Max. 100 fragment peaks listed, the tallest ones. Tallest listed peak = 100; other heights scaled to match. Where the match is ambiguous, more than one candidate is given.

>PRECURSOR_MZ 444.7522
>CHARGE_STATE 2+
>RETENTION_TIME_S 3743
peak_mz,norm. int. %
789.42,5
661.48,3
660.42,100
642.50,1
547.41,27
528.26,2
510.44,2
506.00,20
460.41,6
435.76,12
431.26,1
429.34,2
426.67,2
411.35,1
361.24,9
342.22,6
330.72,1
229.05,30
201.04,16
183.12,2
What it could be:
1) VELSVWR - 99%
PTMs: none
Chemical formula: C41H65N11O11
Monoisotopic mass: 887.4865 Da
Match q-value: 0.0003
Order not fixed by the main ion series: W6-R7
Identified fragments: y2+ at 361.24 | y3+ at 460.41 | y4+ at 547.41 | y5+ at 660.42 | y6+ at 789.42 | b2+ at 229.05 | b3+ at 342.22 | b4+ at 429.34 | b5+ at 528.26 | b4-H2O+ at 411.35 | a2+ at 201.04 | parent-H2O++ at 435.76 | y5+ iso1 at 661.48

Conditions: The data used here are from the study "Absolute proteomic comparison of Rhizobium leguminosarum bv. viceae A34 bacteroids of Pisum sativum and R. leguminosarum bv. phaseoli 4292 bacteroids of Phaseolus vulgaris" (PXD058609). The sample: material: root nodule bacteroids. Protein cleavage by trypsin. The fragmentation method was CID, and the measurements were made on LTQ Orbitrap. The fragment scans are low resolution (about ±0.5 m/z).